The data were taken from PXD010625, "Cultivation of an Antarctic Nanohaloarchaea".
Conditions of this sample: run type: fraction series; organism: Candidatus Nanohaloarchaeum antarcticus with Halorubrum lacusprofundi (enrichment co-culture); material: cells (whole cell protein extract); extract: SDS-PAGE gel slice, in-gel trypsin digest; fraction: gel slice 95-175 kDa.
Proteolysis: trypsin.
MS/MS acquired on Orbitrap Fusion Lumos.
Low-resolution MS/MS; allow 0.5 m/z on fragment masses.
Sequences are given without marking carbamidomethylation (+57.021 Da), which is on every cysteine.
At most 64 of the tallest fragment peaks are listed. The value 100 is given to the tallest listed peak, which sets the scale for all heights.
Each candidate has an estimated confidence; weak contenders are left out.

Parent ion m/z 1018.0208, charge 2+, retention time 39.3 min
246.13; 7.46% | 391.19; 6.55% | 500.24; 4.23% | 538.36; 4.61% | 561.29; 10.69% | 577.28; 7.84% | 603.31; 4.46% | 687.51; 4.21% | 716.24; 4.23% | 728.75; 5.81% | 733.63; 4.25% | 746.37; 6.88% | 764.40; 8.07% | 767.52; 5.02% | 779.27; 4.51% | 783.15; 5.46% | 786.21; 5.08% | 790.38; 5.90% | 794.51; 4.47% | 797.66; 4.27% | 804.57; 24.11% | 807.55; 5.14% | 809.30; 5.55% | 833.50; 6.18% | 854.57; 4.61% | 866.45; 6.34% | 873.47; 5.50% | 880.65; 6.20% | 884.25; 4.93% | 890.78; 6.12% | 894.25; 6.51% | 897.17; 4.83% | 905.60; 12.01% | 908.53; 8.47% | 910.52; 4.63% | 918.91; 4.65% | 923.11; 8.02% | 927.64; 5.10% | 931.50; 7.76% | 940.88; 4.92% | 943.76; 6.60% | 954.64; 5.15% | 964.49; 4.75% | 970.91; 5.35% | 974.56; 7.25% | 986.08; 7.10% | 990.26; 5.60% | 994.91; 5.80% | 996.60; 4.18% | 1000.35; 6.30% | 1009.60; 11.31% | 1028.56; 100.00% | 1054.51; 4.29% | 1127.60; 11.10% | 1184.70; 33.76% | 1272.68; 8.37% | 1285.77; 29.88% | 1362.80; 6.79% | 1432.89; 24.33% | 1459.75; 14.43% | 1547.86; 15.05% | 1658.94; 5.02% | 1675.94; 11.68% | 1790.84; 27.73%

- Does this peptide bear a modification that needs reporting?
  Reportable modification: yes; oxidation on M3.

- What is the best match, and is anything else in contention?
  VLM[Oxidation]QDFTGVPGVVDLAAMR
Certainty: 99%

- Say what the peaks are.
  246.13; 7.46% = ? | 391.19; 6.55% = ? | 500.24; 4.23% = ? | 538.36; 4.61% = ? | 561.29; 10.69% = y5 | 577.28; 7.84% = ? | 603.31; 4.46% = b5 | 687.51; 4.21% = ? | 716.24; 4.23% = ? | 728.75; 5.81% = ? | 733.63; 4.25% = ? | 746.37; 6.88% = ? | 764.40; 8.07% = ? | 767.52; 5.02% = ? | 779.27; 4.51% = ? | 783.15; 5.46% = ? | 786.21; 5.08% = ? | 790.38; 5.90% = ? | 794.51; 4.47% = ? | 797.66; 4.27% = ? | 804.57; 24.11% = ? | 807.55; 5.14% = ? | 809.30; 5.55% = ? | 833.50; 6.18% = b7-H2O | 854.57; 4.61% = ? | 866.45; 6.34% = ? | 873.47; 5.50% = ? | 880.65; 6.20% = a8 | 884.25; 4.93% = ? | 890.78; 6.12% = ? | 894.25; 6.51% = ? | 897.17; 4.83% = ? | 905.60; 12.01% = ? | 908.53; 8.47% = b8 | 910.52; 4.63% = ? | 918.91; 4.65% = ? | 923.11; 8.02% = ? | 927.64; 5.10% = ? | 931.50; 7.76% = y9 | 940.88; 4.92% = ? | 943.76; 6.60% = ? | 954.64; 5.15% = ? | 964.49; 4.75% = ? | 970.91; 5.35% = ? | 974.56; 7.25% = ? | 986.08; 7.10% = ? | 990.26; 5.60% = ? | 994.91; 5.80% = ? | 996.60; 4.18% = ? | 1000.35; 6.30% = ? | 1009.60; 11.31% = ? | 1028.56; 100.00% = y10 | 1054.51; 4.29% = ? | 1127.60; 11.10% = y11 | 1184.70; 33.76% = y12 | 1272.68; 8.37% = ? | 1285.77; 29.88% = y13 | 1362.80; 6.79% = ? | 1432.89; 24.33% = y14 | 1459.75; 14.43% = ? | 1547.86; 15.05% = y15 | 1658.94; 5.02% = ? | 1675.94; 11.68% = y16 | 1790.84; 27.73% = ?